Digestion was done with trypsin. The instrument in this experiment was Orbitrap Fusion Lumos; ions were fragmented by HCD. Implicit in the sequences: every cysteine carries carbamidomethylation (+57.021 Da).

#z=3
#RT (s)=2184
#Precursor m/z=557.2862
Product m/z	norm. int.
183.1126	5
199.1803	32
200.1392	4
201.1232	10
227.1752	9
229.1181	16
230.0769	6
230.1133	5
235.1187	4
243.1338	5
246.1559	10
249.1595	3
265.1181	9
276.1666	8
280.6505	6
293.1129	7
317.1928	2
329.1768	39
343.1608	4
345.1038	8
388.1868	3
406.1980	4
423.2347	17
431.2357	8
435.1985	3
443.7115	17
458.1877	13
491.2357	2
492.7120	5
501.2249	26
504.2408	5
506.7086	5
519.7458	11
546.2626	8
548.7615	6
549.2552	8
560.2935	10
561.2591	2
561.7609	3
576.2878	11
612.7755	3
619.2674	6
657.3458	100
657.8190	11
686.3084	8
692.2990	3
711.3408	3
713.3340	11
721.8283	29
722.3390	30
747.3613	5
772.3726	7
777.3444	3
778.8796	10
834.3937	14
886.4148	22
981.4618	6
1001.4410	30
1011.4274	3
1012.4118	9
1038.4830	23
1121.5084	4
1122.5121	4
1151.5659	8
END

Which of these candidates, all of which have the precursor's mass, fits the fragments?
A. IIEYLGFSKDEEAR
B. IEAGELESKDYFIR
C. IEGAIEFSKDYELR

The answer is IIEYLGFSKDEEAR, option A. Matches (b and y ions) = 15 for A, 2 for B and 2 for C.

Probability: 99%
Marked peaks: a2 = 199.18; y12(2+) = 722.34; y9 = 1038.48; y7 = 834.39; y12-H2O(2+) = 713.33; y10(2+) = 576.29; y9(2+) = 519.75; y11(2+) = 657.82; y2 = 246.16; y13(2+) = 778.88; b2 = 227.18; y10 = 1151.57; y5 = 619.27; y8 = 981.46; y6 = 747.36; y4 = 504.24; int(IEY) = 406.20; int(IEY-H2O) = 388.19; y8(2+) = 491.24